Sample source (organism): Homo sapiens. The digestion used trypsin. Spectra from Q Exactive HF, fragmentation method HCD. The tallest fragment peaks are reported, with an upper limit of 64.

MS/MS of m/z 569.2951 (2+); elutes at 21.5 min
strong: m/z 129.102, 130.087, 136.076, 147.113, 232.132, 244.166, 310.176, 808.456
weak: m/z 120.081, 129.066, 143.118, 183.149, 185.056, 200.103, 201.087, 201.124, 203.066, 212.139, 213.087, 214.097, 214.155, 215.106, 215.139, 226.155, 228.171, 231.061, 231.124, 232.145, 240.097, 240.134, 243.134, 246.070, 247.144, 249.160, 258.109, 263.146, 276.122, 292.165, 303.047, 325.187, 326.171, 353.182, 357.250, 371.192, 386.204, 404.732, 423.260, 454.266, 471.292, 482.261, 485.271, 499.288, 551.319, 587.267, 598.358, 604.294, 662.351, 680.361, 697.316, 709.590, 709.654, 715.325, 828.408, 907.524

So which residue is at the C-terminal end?
Lysine, symbol K.

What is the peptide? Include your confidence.
1. DDVKEQIYK (0.99)

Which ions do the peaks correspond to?
129.102 is y1-H2O; 130.087 is y1-NH3; 136.076 is imm(Y); 147.113 is y1; 203.066 is a2; 231.061 is b2; 292.165 is y2-H2O; 310.176 is y2; 353.182 is internal EQI-H2O; 371.192 is internal EQI; 386.204 is internal KEQ; 404.732 is y6++; 423.260 is y3; 454.266 is y7++; 485.271 is internal VKEQ; 499.288 is internal KEQI; 551.319 is y4; 587.267 is b5; 662.351 is y5-H2O; 680.361 is y5; 697.316 is b6-H2O; 715.325 is b6; 808.456 is y6; 828.408 is b7; 907.524 is y7

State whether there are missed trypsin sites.
1; cleavage was missed after K4.

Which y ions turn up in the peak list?
y1, y2, y3, y4, y5, y6 and y7.

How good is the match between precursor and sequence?
m/z (calc) = 569.2930; error = +3.8 ppm.

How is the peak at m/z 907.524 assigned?
The identity of the m/z 907.524 peak is y7: the last 7 residues (VKEQIYK), charge 1+.